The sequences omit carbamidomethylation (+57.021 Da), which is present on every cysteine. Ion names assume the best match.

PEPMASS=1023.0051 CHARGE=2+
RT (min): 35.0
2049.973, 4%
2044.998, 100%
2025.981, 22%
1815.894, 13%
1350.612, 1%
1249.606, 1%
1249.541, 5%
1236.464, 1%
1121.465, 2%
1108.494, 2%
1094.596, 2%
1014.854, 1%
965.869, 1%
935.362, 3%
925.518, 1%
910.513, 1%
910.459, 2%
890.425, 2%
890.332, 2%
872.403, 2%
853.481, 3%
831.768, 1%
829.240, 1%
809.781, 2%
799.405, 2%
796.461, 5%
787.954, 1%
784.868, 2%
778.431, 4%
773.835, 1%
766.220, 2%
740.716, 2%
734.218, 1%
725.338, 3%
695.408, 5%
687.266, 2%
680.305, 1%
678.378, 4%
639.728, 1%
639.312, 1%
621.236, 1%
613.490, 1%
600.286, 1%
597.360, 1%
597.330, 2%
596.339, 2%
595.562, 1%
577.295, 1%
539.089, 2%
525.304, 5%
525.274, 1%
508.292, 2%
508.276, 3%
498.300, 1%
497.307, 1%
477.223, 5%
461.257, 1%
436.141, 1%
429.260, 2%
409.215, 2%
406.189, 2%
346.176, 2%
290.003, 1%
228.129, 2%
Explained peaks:
406.189  y3
409.215  b4-NH3
477.223  y4
497.307  a5
508.276  b5-NH3
525.304  b5
596.339  b6
678.378  b7-NH3
695.408  b7
725.338  y14++
796.461  b8
853.481  b9
1249.541  y12
1350.612  y13
1815.894  y18
2044.998  prec
Candidates, best first: {"QTPVVAVTGAVSDDEVAACR": "strong, 90%"}
Chemical formula: C84H141N25O32S
Precursor mass error: +3.0 ppm
Bonds covered: 8 of 19
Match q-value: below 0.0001
Protein match: histidine kinase (CCNA_01777, A0A0H3C7D7)
Location: 518-537
Organism: Caulobacter vibrioides
Measured neutral mass: 2043.996 Da
Stretches of unproven order: Q1-T2, P3-V5, A10-V16, A18-R20

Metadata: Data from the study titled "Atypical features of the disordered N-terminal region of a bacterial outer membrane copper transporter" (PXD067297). The specimen is from Caulobacter vibrioides NA1000. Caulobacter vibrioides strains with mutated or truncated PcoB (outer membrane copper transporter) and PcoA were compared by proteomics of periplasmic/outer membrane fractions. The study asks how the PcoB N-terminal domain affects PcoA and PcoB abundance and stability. Digestion enzyme: trypsin. Measured on timsTOF Pro.